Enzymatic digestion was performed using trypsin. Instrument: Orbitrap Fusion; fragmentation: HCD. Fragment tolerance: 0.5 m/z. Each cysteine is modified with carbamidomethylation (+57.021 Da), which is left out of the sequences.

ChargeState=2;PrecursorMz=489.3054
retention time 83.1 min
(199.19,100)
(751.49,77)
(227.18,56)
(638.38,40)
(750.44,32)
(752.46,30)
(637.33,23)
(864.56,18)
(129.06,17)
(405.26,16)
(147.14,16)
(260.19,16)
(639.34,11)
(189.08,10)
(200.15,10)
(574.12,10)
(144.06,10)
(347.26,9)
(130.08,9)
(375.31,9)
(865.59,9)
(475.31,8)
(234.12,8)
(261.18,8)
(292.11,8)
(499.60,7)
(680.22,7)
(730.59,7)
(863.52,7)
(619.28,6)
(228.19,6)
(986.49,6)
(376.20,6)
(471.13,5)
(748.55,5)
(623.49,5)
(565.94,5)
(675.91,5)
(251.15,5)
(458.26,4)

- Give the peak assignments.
  147.14 (y1), 638.38 (y5), 751.49 (y6), 864.56 (y7), 227.18 (b2), 730.59 (b6), 129.06 (y1-H2O), 199.19 (a2), 639.34 (y5+i), 752.46 (y6+i), 865.59 (y7+i)

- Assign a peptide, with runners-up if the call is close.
  1) ILLDFKTK (98%)

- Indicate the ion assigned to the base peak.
  m/z 199.19 is labelled a2, which refers to the first 2 residues (IL), charge 1+, minus CO.

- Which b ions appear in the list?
  b2 and b6.

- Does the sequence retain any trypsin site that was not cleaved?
  1 missed: after K6.